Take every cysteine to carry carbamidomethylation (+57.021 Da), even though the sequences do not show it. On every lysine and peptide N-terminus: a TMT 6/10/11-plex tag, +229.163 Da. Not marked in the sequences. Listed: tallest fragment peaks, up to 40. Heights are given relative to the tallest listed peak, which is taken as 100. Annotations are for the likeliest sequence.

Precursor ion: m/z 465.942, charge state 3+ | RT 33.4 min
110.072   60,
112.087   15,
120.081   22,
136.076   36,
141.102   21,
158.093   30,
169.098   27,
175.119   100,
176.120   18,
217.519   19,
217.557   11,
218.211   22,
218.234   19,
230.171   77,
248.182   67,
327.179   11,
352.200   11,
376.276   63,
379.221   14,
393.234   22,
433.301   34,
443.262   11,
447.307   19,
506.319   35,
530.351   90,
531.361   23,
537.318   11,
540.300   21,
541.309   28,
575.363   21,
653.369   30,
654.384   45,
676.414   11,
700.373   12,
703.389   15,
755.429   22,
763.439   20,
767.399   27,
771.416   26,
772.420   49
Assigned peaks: 136.08 immonium Y | 230.17 whole tag | 376.28 y(1) | 393.23 b(1) | 433.30 y(2) | 506.32 b(2) | 530.35 y(3) | 767.40 b(4)
Possible identities:
  YLM(+15.99)NVPGK | 0.99
Chemical formula: C58[13C]8H108N12[15N]2O16S
Theoretical neutral mass: 1394.7998 Da
Matched intensity: 32%
Cleavages seen: 6 of 7
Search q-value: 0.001
Neutral mass: 1394.804 Da

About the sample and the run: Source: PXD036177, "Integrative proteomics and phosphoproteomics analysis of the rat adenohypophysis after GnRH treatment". Biological source: Rattus norvegicus. The sample: material: adenohypophysis; multiplexed conditions: negative control and GnRH (gonadorelin) treated. Digestion was done with trypsin. Mass spectrometer: Q Exactive HF. Fragmentation method: HCD.